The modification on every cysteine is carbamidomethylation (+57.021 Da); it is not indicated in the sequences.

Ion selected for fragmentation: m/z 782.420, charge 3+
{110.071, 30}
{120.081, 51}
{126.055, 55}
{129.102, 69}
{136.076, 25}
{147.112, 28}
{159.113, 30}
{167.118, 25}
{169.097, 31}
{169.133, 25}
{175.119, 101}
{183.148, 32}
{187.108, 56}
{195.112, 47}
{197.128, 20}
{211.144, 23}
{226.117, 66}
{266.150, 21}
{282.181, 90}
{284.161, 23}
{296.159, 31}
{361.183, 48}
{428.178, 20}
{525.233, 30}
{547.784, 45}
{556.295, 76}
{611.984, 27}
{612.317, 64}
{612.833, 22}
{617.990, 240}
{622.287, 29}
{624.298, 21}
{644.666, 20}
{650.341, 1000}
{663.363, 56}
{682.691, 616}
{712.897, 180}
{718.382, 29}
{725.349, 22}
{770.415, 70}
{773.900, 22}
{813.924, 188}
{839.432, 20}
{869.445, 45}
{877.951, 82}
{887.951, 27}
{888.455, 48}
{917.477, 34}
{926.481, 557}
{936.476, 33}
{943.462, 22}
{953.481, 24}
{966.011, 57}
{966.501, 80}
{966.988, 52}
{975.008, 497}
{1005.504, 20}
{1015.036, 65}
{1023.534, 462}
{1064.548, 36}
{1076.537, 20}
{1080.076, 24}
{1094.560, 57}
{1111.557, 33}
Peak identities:
  159.113 a2
  167.118 internal-PP-CO
  169.097 b2-H2O
  175.119 y1
  183.148 internal-LP-CO
  187.108 b2
  195.112 internal-PP
  211.144 internal-LP
  226.117 internal-PQ
  282.181 b3-H2O
  361.183 y3
  428.178 internal-PQSD
  525.233 internal-PPQSD
  547.784 y10-NH3++
  556.295 y10++
  612.833 y11++
  622.287 internal-PPPQSD
  624.298 internal-PPQSDV
  663.363 y12++
  682.691 y19+++
  712.897 y13++
  770.415 y14++
  813.924 y15++
  869.445 y16-NH3++
  877.951 y16++
  917.477 y17-H2O++
  926.481 y17++
  966.011 y18-H2O++
  966.501 y18-NH3++
  975.008 y18++
  1023.534 y19++
  1080.076 y20++
  1094.560 y10-NH3
Peptide: VSLPPPQSDVTLPGPTRLEGER (confident, 99%)
PTMs: none
Monoisotopic mass: 2344.2387 Da
Intensity explained: 63%
Neutral mass: 2344.238 Da
Residues the ladder does not order: V1-S2, P13-E19, G20-E21

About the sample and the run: Sample conditions: run type: standard. Precursor fragmentation: HCD. Material: synthetic peptides.